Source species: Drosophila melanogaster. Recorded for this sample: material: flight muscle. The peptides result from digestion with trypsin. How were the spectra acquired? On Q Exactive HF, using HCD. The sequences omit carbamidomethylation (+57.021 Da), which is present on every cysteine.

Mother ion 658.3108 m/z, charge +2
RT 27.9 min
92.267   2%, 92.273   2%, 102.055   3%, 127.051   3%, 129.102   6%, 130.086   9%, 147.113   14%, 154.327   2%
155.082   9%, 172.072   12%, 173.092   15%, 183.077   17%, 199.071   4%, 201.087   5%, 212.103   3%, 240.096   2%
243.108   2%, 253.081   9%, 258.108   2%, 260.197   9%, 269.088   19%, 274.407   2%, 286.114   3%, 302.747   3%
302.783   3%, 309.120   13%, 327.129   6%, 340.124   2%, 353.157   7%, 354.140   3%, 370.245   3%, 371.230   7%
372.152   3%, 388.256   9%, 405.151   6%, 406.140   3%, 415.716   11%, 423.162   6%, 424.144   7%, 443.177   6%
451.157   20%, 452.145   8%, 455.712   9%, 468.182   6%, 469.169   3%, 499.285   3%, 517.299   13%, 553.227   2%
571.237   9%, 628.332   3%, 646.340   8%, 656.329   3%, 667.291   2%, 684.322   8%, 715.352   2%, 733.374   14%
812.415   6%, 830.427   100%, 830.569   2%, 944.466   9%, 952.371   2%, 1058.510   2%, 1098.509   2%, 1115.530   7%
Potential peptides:
  EAGNNPSEEQLK - 99%
PTMs: none
Theoretical neutral mass: 1314.6052 Da
Matched intensity: 68%
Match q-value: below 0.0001
Measured neutral mass: 1314.607 Da
Assignments: y1 147.113, y2 260.197, y3 388.256, y4 517.299, y5 646.340, y6 733.374, y7 830.427, y7++ 415.716, y8 944.466, y9 1058.510, y10 1115.530, b2 201.087, b3 258.108, b4 372.152, y1-H2O 129.102, y1-NH3 130.086, y3-H2O 370.245, y3-NH3 371.230, y4-H2O 499.285, y5-H2O 628.332, y7-H2O 812.415, y10-NH3 1098.509, b2-H2O 183.077, b3-H2O 240.096, b4-H2O 354.140, b5-H2O 468.182, b5-NH3 469.169, a1 102.055, a2 173.092, GN internal 172.072, NP internal 212.103, AGN internal 243.108, GNN internal 286.114, PSEE internal 443.177, PSEEQ internal 571.237, PSEEQL internal 684.322